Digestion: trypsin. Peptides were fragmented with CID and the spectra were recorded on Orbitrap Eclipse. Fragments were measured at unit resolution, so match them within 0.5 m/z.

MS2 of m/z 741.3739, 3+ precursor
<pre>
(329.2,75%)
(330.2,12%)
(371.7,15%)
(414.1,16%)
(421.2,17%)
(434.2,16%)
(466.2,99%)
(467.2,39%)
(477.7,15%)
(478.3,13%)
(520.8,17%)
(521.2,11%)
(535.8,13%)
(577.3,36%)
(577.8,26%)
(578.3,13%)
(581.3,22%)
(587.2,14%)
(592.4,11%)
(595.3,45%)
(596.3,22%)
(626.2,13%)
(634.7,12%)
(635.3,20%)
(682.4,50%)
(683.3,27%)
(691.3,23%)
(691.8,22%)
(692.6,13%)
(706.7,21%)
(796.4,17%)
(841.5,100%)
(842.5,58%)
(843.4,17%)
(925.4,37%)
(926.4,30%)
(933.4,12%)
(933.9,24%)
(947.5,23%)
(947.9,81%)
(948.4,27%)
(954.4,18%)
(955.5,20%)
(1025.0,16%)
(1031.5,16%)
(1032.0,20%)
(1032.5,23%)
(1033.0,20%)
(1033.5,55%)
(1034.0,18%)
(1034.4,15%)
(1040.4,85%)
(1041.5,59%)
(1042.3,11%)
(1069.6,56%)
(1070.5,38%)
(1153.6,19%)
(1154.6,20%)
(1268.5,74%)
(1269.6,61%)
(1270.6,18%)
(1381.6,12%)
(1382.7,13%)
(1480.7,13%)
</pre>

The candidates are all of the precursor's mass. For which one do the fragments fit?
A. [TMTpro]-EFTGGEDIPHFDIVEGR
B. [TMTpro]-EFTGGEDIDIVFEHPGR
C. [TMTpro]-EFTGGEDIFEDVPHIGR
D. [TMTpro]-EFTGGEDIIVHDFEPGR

B. Matched fragment ions of the b and y series: 10 for A, 22 for B, 10 for C and 13 for D.

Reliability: 0.99
Fragment annotation: 329.2: y3, 466.2: y4, 595.3: y5, 371.7: y6++, 841.5: y7, 421.2: y7++, 954.4: y8, 477.7: y8++, 1069.6: y9, 535.8: y9++, 434.2: b1, 581.3: b2, 682.4: b3, 796.4: b5, 925.4: b6, 1040.4: b7, 1153.6: b8, 577.3: b8++, 1268.5: b9, 635.3: b9++, 1381.6: b10, 691.3: b10++, 1480.7: b11, 947.9: b14++, 1025.0: b16++, 467.2: y4 isotope, 596.3: y5 isotope, 683.3: b3 isotope, 842.5: y7 isotope, 1041.5: b7 isotope, 1070.5: y9 isotope, 1269.6: b9 isotope, 1382.7: b10 isotope